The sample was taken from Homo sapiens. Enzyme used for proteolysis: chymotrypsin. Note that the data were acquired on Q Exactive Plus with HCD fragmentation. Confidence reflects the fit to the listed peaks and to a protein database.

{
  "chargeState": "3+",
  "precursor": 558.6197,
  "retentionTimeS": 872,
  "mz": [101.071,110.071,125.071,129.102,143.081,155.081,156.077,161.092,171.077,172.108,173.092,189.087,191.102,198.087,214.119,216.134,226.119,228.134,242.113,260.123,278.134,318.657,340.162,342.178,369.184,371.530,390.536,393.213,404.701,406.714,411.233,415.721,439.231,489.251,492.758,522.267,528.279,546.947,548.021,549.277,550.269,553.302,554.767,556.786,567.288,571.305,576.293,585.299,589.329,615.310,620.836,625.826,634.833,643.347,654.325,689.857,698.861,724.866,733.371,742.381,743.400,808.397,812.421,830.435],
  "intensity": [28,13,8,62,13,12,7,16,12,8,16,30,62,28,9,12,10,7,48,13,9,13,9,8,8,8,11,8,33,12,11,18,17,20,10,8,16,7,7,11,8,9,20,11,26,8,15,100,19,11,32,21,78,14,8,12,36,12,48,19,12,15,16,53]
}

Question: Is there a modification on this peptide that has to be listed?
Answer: No.

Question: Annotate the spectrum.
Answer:
m/z 191.102: y2 +TA
m/z 278.134: y3 +S
m/z 216.134: b2 +SK
m/z 589.329: b6
m/z 743.400: b8 +PG
m/z 830.435: b9 +S
m/z 415.721: b9²⁺
m/z 492.758: b11²⁺ +PG
m/z 528.279: b12²⁺ +A
m/z 556.786: b13²⁺ +G
m/z 585.299: b14²⁺ +G
m/z 634.833: b15²⁺ +V
m/z 698.861: b16²⁺ +Q
m/z 742.381: b17²⁺ +S
m/z 173.092: y2-H2O
m/z 260.123: y3-H2O
m/z 812.421: b9-H2O
m/z 406.714: b9-H2O²⁺
m/z 576.293: b14-H2O²⁺
m/z 625.826: b15-H2O²⁺
m/z 689.857: b16-H2O²⁺
m/z 733.371: b17-H2O²⁺
m/z 155.081: internal-PG
m/z 161.092: internal-ST-CO
m/z 171.077: internal-ST-H2O
m/z 189.087: internal-ST
m/z 214.119: internal-GGV
m/z 226.119: internal-PGA
m/z 228.134: internal-VQ
m/z 242.113: internal-GSP
m/z 340.162: internal-PGAGG
m/z 342.178: internal-GGVQ
m/z 439.231: internal-PGAGGV
m/z 101.071: imm Q

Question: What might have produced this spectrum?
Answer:
1) SKKTGSPGSPGAGGVQSTA | very high, 99%